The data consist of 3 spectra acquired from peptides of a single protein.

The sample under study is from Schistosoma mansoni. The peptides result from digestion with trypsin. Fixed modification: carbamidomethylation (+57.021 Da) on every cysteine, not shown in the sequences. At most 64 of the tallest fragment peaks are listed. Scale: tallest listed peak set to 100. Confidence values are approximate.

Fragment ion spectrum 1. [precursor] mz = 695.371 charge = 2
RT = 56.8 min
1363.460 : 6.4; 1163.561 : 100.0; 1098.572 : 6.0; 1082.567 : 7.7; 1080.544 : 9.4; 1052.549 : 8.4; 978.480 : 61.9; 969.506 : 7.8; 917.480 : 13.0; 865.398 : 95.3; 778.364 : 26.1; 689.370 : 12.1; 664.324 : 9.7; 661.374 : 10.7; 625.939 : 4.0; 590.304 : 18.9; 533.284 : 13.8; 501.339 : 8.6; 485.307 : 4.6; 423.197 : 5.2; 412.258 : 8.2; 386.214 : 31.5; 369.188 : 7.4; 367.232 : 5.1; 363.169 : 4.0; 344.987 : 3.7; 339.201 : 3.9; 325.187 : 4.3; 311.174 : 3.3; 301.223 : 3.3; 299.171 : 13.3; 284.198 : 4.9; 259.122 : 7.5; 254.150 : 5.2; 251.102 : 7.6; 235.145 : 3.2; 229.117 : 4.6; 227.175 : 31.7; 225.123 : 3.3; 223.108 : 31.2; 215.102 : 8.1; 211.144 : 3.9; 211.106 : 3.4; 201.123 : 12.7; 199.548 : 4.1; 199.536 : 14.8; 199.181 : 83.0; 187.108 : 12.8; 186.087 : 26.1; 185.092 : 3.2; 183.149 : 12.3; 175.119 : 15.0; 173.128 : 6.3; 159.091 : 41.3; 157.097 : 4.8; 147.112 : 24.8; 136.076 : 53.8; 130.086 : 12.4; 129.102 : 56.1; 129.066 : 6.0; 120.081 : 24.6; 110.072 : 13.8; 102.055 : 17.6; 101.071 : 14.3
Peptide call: LIGQISNMFPNR (99%)
Peak identities:
1363.460 : 6.4 <unknown>; 1163.561 : 100.0 <y_10>; 1098.572 : 6.0 <unknown>; 1082.567 : 7.7 <unknown>; 1080.544 : 9.4 <unknown>; 1052.549 : 8.4 <unknown>; 978.480 : 61.9 <y_8>; 969.506 : 7.8 <unknown>; 917.480 : 13.0 <unknown>; 865.398 : 95.3 <y_7>; 778.364 : 26.1 <y_6>; 689.370 : 12.1 <unknown>; 664.324 : 9.7 <y_5>; 661.374 : 10.7 <unknown>; 625.939 : 4.0 <unknown>; 590.304 : 18.9 <unknown>; 533.284 : 13.8 <y_4>; 501.339 : 8.6 <unknown>; 485.307 : 4.6 <unknown>; 423.197 : 5.2 <unknown>; 412.258 : 8.2 <b_4>; 386.214 : 31.5 <y_3>; 369.188 : 7.4 <y_3-NH3>; 367.232 : 5.1 <unknown>; 363.169 : 4.0 <unknown>; 344.987 : 3.7 <unknown>; 339.201 : 3.9 <unknown>; 325.187 : 4.3 <unknown>; 311.174 : 3.3 <unknown>; 301.223 : 3.3 <unknown>; 299.171 : 13.3 <internal-IGQ>; 284.198 : 4.9 <b_3>; 259.122 : 7.5 <unknown>; 254.150 : 5.2 <unknown>; 251.102 : 7.6 <unknown>; 235.145 : 3.2 <unknown>; 229.117 : 4.6 <unknown>; 227.175 : 31.7 <b_2>; 225.123 : 3.3 <unknown>; 223.108 : 31.2 <unknown>; 215.102 : 8.1 <unknown>; 211.144 : 3.9 <unknown>; 211.106 : 3.4 <unknown>; 201.123 : 12.7 <internal-IS>; 199.548 : 4.1 <unknown>; 199.536 : 14.8 <unknown>; 199.181 : 83.0 <a_2>; 187.108 : 12.8 <unknown>; 186.087 : 26.1 <internal-GQ>; 185.092 : 3.2 <unknown>; 183.149 : 12.3 <unknown>; 175.119 : 15.0 <y_1>; 173.128 : 6.3 <internal-IS-CO>; 159.091 : 41.3 <unknown>; 157.097 : 4.8 <unknown>; 147.112 : 24.8 <unknown>; 136.076 : 53.8 <unknown>; 130.086 : 12.4 <unknown>; 129.102 : 56.1 <unknown>; 129.066 : 6.0 <unknown>; 120.081 : 24.6 <imm. F>; 110.072 : 13.8 <unknown>; 102.055 : 17.6 <unknown>; 101.071 : 14.3 <imm. Q>

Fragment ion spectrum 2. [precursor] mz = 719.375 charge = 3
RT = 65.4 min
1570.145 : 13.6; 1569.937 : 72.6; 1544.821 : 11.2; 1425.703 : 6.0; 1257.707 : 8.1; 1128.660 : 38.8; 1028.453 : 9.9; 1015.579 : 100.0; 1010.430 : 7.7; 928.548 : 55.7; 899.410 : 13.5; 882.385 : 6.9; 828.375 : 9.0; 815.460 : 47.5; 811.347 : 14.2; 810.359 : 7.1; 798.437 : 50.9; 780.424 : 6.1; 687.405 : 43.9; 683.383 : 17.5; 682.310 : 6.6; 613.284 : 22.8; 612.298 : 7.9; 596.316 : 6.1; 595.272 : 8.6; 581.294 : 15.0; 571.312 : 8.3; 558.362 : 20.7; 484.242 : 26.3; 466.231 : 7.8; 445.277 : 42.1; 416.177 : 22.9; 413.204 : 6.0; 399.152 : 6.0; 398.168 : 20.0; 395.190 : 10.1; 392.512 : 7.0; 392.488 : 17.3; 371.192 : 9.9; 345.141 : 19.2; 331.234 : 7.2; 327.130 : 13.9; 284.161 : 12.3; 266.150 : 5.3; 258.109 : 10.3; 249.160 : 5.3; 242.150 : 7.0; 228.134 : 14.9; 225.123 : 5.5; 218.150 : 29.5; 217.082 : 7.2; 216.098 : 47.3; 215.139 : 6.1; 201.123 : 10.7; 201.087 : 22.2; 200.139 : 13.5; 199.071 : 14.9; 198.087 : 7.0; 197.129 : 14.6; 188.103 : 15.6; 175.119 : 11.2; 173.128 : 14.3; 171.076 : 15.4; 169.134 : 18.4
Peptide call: NTEAPVSEAELSLQELNIAK (99%)
Peak identities:
1570.145 : 13.6 <unknown>; 1569.937 : 72.6 <unknown>; 1544.821 : 11.2 <y_14>; 1425.703 : 6.0 <unknown>; 1257.707 : 8.1 <y_11>; 1128.660 : 38.8 <y_10>; 1028.453 : 9.9 <b_10>; 1015.579 : 100.0 <y_9>; 1010.430 : 7.7 <unknown>; 928.548 : 55.7 <y_8>; 899.410 : 13.5 <b_9>; 882.385 : 6.9 <b_9-NH3>; 828.375 : 9.0 <b_8>; 815.460 : 47.5 <y_7>; 811.347 : 14.2 <b_8-NH3>; 810.359 : 7.1 <b_8-H2O>; 798.437 : 50.9 <y_7-NH3>; 780.424 : 6.1 <unknown>; 687.405 : 43.9 <y_6>; 683.383 : 17.5 <unknown>; 682.310 : 6.6 <b_7-NH3>; 613.284 : 22.8 <internal-PVSEAE>; 612.298 : 7.9 <b_6>; 596.316 : 6.1 <unknown>; 595.272 : 8.6 <b_6-NH3>; 581.294 : 15.0 <unknown>; 571.312 : 8.3 <unknown>; 558.362 : 20.7 <y_5>; 484.242 : 26.3 <internal-PVSEA>; 466.231 : 7.8 <unknown>; 445.277 : 42.1 <y_4>; 416.177 : 22.9 <b_4>; 413.204 : 6.0 <internal-PVSE>; 399.152 : 6.0 <b_4-NH3>; 398.168 : 20.0 <b_4-H2O>; 395.190 : 10.1 <unknown>; 392.512 : 7.0 <unknown>; 392.488 : 17.3 <unknown>; 371.192 : 9.9 <internal-LQE>; 345.141 : 19.2 <b_3>; 331.234 : 7.2 <y_3>; 327.130 : 13.9 <b_3-H2O>; 284.161 : 12.3 <internal-PVS>; 266.150 : 5.3 <internal-PVS-H2O>; 258.109 : 10.3 <internal-QE>; 249.160 : 5.3 <unknown>; 242.150 : 7.0 <internal-LQ>; 228.134 : 14.9 <internal-LN>; 225.123 : 5.5 <unknown>; 218.150 : 29.5 <y_2>; 217.082 : 7.2 <internal-SE>; 216.098 : 47.3 <b_2>; 215.139 : 6.1 <unknown>; 201.123 : 10.7 <y_2-NH3>; 201.087 : 22.2 <internal-EA>; 200.139 : 13.5 <y_2-H2O>; 199.071 : 14.9 <b_2-NH3>; 198.087 : 7.0 <b_2-H2O>; 197.129 : 14.6 <internal-PV>; 188.103 : 15.6 <a_2>; 175.119 : 11.2 <unknown>; 173.128 : 14.3 <unknown>; 171.076 : 15.4 <unknown>; 169.134 : 18.4 <internal-PV-CO>

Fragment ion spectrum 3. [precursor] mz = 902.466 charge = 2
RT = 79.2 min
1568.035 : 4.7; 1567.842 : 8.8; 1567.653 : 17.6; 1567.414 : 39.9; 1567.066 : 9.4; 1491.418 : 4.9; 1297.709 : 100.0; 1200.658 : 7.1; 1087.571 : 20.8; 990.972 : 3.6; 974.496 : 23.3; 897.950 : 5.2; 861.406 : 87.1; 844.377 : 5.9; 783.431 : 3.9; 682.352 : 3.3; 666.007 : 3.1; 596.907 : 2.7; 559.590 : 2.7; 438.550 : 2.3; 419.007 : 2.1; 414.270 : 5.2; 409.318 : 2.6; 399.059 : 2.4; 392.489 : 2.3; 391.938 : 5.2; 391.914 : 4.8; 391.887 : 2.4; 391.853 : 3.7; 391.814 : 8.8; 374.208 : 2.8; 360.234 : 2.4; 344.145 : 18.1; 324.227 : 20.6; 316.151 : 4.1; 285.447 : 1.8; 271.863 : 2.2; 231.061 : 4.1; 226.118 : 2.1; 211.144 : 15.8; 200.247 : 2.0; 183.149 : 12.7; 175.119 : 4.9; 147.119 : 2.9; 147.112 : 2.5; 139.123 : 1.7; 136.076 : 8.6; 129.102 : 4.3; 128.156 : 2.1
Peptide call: DDIYPILLPAMCLNR (90%)
Peak identities:
1568.035 : 4.7 <unknown>; 1567.842 : 8.8 <unknown>; 1567.653 : 17.6 <unknown>; 1567.414 : 39.9 <unknown>; 1567.066 : 9.4 <unknown>; 1491.418 : 4.9 <unknown>; 1297.709 : 100.0 <y_11>; 1200.658 : 7.1 <y_10>; 1087.571 : 20.8 <y_9>; 990.972 : 3.6 <unknown>; 974.496 : 23.3 <y_8>; 897.950 : 5.2 <unknown>; 861.406 : 87.1 <y_7>; 844.377 : 5.9 <y_7-NH3>; 783.431 : 3.9 <unknown>; 682.352 : 3.3 <unknown>; 666.007 : 3.1 <unknown>; 596.907 : 2.7 <unknown>; 559.590 : 2.7 <unknown>; 438.550 : 2.3 <unknown>; 419.007 : 2.1 <unknown>; 414.270 : 5.2 <unknown>; 409.318 : 2.6 <unknown>; 399.059 : 2.4 <unknown>; 392.489 : 2.3 <unknown>; 391.938 : 5.2 <unknown>; 391.914 : 4.8 <unknown>; 391.887 : 2.4 <unknown>; 391.853 : 3.7 <unknown>; 391.814 : 8.8 <unknown>; 374.208 : 2.8 <internal-IYP>; 360.234 : 2.4 <unknown>; 344.145 : 18.1 <b_3>; 324.227 : 20.6 <internal-PIL>; 316.151 : 4.1 <a_3>; 285.447 : 1.8 <unknown>; 271.863 : 2.2 <unknown>; 231.061 : 4.1 <b_2>; 226.118 : 2.1 <unknown>; 211.144 : 15.8 <internal-PI>; 200.247 : 2.0 <unknown>; 183.149 : 12.7 <internal-PI-CO>; 175.119 : 4.9 <y_1>; 147.119 : 2.9 <unknown>; 147.112 : 2.5 <unknown>; 139.123 : 1.7 <unknown>; 136.076 : 8.6 <imm. Y>; 129.102 : 4.3 <unknown>; 128.156 : 2.1 <unknown>

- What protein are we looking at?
  HEAT repeat protein (G4LVD2).

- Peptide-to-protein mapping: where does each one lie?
  NTEAPVSEAELSLQELNIAK (150-169), DDIYPILLPAMCLNR (303-317), LIGQISNMFPNR (569-580).

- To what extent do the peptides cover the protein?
  They cover 47 of 689 residues (7%).